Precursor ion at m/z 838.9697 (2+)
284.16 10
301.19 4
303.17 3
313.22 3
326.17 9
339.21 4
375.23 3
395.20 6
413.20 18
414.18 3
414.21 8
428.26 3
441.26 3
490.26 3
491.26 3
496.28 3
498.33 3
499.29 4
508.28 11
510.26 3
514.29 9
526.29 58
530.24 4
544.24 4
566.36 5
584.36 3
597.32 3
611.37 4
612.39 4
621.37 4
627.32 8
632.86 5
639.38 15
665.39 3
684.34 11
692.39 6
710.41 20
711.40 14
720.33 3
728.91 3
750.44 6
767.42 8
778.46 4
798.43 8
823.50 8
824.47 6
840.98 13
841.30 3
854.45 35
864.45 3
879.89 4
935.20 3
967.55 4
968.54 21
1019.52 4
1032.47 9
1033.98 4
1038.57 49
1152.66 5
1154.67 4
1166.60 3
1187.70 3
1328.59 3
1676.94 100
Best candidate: SPVELIAIGIGHDVTR (very high)
Elemental formula: C74H125N21O23
Precursor error: -0.5 ppm
Intensity explained: 63%
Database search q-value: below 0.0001
Protein match: Cobaltochelatase subunit CobT (CCNA_00708, A0A0H3C7M1)
Position in protein: 568-583
Protein's organism: Caulobacter vibrioides
Precursor neutral mass: 1675.925 Da
Peak identities:
375.23,y(3)
490.26,y(4)
627.32,y(5)
684.34,y(6)
854.45,y(8)
1038.57,y(10)
632.86,y(12)^2
284.16,b(3)
413.20,b(4)
526.29,b(5)
639.38,b(6)
710.41,b(7)
823.50,b(8)
1187.70,b(12)
395.20,b(4)-H2O
508.28,b(5)-H2O
621.37,b(6)-H2O
692.39,b(7)-H2O
1676.94,parent
326.17,internal PVE

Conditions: The analysed material came from Caulobacter vibrioides NA1000. Recorded for this sample: strain: NA1000; material: whole cells. Cleaved with trypsin. Measured on timsTOF Pro.